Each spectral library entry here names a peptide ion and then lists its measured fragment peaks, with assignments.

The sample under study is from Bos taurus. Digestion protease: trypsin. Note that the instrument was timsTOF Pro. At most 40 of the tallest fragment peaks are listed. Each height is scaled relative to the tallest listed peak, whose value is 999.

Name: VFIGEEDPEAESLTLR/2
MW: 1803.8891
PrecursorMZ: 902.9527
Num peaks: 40
219.152 63 a2
247.148 177 b2
249.153 98
274.180 79
288.207 85 y2
360.228 160 b3
390.262 119
417.255 118 b4
544.224 163
546.293 179 b5
589.368 250 y5
662.366 61
675.330 114 b6
710.386 360
723.343 185 y13(2+)
743.272 71
750.392 77
762.342 62
779.779 72
779.884 999 y14(2+)
780.851 80
790.363 418 b7
832.100 98
845.424 64
853.339 66
853.432 188 y15(2+)
854.900 70
865.419 74
893.929 77
894.365 67
894.442 121 prec-NH3(2+)
895.476 74
895.936 94
904.888 201
1007.521 68
1015.550 420 y9
1016.539 252
1130.572 109 y10
1131.556 140
1233.060 106
Certainty: almost certain

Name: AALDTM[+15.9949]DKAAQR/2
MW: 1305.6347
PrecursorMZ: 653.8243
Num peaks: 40
245.163 85
299.171 54
354.164 41
374.215 50 y3
436.715 82
468.734 175 y8(2+)
472.244 76 b5
473.726 61
510.277 67
526.228 69
526.239 52 y9(2+)
526.753 44
542.269 50
544.302 78
550.787 205 y10-CH4SO(2+)
558.201 50
574.279 49 y10-NH3(2+)
579.223 48
582.786 143 y10(2+)
583.293 379
597.653 40
601.293 54
608.314 59
613.801 72
614.827 44
618.303 59 y11(2+)
618.813 55
621.826 999 prec-CH4SO(2+)
628.345 50
636.562 52
644.818 130 prec-H2O(2+)
645.315 242 prec-NH3(2+)
688.370 67 y6
714.360 76
747.365 48
813.380 46
936.450 64 y8
1052.503 57
1061.451 48
1133.507 42
Certainty: almost certain

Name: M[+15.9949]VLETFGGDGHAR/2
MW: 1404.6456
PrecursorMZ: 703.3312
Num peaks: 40
219.119 394 a2
243.134 99 internal-LE
296.121 199
360.199 349 b3
361.198 302
367.164 125
440.233 166 y4
450.209 119 y9-H2O(2+)
461.245 137 a4
471.250 155
489.239 110 b4
503.225 103
520.279 103
571.772 128 y11-NH3(2+)
571.795 125
580.284 967 y11(2+)
590.289 490 b5
612.283 423 y6
635.313 134
648.795 199
663.308 114
669.306 999 y7
669.332 130
671.329 734 prec-CH4SO(2+)
671.830 930 prec-CH4SO(2+) 13C
682.810 190
686.806 188
694.314 190
694.331 101 prec-H2O(2+)
694.827 219 prec-NH3(2+)
695.320 242
695.343 177
695.359 116
706.607 112
788.389 175
816.374 562 y8
917.423 842 y9
1028.450 119 y10-H2O
1046.461 338 y10
1159.556 309 y11
Certainty: almost certain

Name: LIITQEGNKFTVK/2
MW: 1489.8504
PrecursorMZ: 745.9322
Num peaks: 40
199.187 45
227.178 172 b2
246.190 61
327.196 39
340.263 97 b3
344.212 48
408.212 52
441.308 78 b4
494.297 175 y4
516.757 55
525.782 84 y9(2+)
531.230 51
576.305 298 y10(2+)
608.263 190
615.838 47
622.390 53 y5
623.842 127 y11-H2O(2+)
632.849 999 y11(2+)
634.877 46
655.369 42
684.355 40
684.917 112
689.893 46
690.400 107
699.431 45
702.338 39
723.920 48
730.368 51
736.925 178 prec-H2O(2+)
737.432 218 prec-H2O(2+) 13C
738.941 44
756.433 47
793.456 112 y7
794.473 89
847.460 39
922.502 138 y8
1050.546 43 y9
1118.568 38
1151.607 188 y10
1264.693 66 y11
Certainty: almost certain

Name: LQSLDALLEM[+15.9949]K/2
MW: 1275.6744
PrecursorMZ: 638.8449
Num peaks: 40
243.139 92
294.148 168 y2
329.184 418 b3
358.195 104
423.187 190 y3
447.745 221
472.214 90
499.242 90
504.221 105
524.821 121
536.276 342 y4
550.234 93
557.805 104
564.801 135
573.300 270 y10-H2O(2+)
575.647 111
580.288 100
582.304 487 y10(2+)
607.363 200
610.104 90
619.336 149
629.844 524 prec-H2O(2+)
630.336 557 prec-NH3(2+)
631.914 114
649.353 95 y5
659.704 192
691.355 142
691.370 114
770.425 190
823.432 123
835.414 118 y7
835.436 200
885.425 99
890.453 116
948.495 95 y8
949.507 161
971.542 185 y9-CH4SO
972.521 128
972.570 102
1035.541 999 y9
Certainty: almost certain

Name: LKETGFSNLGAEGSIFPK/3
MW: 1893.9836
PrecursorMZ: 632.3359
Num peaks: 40
244.167 70 y2
351.164 61
371.268 64
391.233 136 y3
425.227 102
453.248 78 y9(2+)
473.256 73
481.768 381
495.773 116 b9(2+)
496.269 96
501.759 70
509.775 107 y10(2+)
516.254 103
516.776 85
524.272 61 b10(2+)
524.774 95
534.263 66
546.305 136
567.803 81
573.946 67
581.297 69
589.301 88
602.642 91
610.824 68
615.817 80
620.331 62
624.318 108 b12(2+)
626.337 61 prec-H2O(3+)
626.662 151 prec-NH3(3+)
648.371 850 y6
676.358 66 b6
743.052 66
763.393 112 b7
769.906 155
777.416 399 y7
804.362 62
848.452 183 y8
860.415 64 b8-NH3
877.438 530 b8
905.470 999 y9
Certainty: almost certain